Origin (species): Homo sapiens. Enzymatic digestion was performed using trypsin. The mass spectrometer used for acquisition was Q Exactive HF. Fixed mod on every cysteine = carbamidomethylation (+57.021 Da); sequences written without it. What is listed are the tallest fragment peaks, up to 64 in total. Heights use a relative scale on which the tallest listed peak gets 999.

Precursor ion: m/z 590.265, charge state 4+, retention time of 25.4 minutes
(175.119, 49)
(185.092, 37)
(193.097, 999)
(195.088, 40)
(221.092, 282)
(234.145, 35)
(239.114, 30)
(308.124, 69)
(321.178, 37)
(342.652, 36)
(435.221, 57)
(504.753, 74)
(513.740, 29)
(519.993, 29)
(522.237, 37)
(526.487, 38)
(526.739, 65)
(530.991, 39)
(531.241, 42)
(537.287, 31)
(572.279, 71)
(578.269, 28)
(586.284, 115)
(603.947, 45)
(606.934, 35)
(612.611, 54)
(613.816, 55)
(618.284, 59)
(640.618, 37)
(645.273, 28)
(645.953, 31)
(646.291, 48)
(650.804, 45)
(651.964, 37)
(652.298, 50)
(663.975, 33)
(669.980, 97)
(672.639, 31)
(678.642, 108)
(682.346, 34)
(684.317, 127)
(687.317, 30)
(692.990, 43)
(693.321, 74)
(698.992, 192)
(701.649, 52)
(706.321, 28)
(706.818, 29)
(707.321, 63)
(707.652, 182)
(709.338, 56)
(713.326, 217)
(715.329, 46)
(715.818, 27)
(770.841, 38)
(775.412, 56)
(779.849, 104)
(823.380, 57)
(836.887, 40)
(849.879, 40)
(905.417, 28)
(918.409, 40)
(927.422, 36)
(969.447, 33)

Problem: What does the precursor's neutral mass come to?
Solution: Applying (m/z − 1.00728) × 4 yields 2357.031 Da.

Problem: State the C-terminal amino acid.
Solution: Lysine (K)

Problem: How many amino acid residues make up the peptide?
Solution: Peptide length = 20 residues.

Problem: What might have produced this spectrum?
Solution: GYSPTHR[+0.9840]EEEYGKNHHNSSK - 0.85 / something unlisted - 0.15

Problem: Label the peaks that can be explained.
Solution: 234.145 [y(2)+ +SK] | 321.178 [y(3)+ +S] | 435.221 [y(4)+ +N] | 572.279 [y(5)+ +H] | 709.338 [y(6)+ +H] | 823.380 [y(7)+ +N] | 504.753 [y(9)++ +GK] | 586.284 [y(10)++ +Y] | 650.804 [y(11)++ +E] | 715.329 [y(12)++ +E] | 779.849 [y(13)++ +E] | 618.284 [y(15)+++ +HR[+0.9840]] | 651.964 [y(16)+++ +T] | 684.317 [y(17)+++ +P] | 713.326 [y(18)+++ +S] | 221.092 [b(2)+ +GY] | 308.124 [b(3)+ +S] | 706.321 [y(12)-H2O++] | 706.818 [y(12)-NH3++] | 770.841 [y(13)-H2O++] | 849.879 [y(14)-NH3++] | 918.409 [y(15)-NH3++] | 193.097 [a(2)+] | 185.092 [int(SP)] | 239.114 [int(TH)] | 652.298 [y(16)+++ M+1]

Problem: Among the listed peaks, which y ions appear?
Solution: y2, y3, y4, y5, y6, y7, y9, y10, y11, y12, y13, y15, y16, y17 and y18.